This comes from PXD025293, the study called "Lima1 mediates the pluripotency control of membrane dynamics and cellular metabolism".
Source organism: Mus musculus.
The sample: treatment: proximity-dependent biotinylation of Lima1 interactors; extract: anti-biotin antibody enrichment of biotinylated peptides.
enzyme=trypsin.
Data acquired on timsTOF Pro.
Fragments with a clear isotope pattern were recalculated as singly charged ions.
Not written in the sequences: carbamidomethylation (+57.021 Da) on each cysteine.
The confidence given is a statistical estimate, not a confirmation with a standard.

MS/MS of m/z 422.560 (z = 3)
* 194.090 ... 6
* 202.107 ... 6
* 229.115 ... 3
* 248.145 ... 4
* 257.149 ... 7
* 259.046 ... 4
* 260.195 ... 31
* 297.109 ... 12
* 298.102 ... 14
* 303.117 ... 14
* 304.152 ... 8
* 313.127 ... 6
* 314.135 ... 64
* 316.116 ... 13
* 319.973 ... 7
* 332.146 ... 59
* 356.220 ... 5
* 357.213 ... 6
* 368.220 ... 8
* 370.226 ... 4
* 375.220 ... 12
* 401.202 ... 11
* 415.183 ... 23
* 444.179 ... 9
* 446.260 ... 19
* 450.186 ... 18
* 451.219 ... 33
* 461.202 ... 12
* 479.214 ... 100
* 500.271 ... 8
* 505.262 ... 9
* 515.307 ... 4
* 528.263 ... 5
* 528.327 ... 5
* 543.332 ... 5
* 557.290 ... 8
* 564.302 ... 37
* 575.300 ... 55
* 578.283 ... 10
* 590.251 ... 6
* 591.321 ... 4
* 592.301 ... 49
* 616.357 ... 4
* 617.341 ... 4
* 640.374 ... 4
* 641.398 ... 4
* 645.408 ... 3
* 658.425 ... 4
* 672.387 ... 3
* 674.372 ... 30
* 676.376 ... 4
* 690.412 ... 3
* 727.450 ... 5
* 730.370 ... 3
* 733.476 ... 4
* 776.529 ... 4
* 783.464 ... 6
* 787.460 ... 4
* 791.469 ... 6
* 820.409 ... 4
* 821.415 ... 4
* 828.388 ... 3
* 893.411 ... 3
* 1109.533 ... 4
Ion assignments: 260.20 (y2 +IK); 375.22 (y3 +D); 446.26 (y4 +A); 575.30 (y5 +E); 674.37 (y6 +V); 787.46 (y7 +I); 332.15 (b3 +GHH); 479.21 (b4 +F); 592.30 (b5 +I); 820.41 (b7 +VE); 357.21 (y3-H2O); 557.29 (y5-H2O); 314.14 (b3-H2O); 461.20 (b4-H2O); 304.15 (a3); 451.22 (a4); 564.30 (a5); 298.10 (internal EAD-H2O); 316.12 (internal EAD); 415.18 (internal VEAD)
Interpretation: GHHFIVEADIK, 0.99
Mods: none
Molecular formula: C58H88N16O16
Cleavages seen: 7 of 10
Neutral mass: 1264.658 Da
Order taken from the database: G1-H3, I10-K11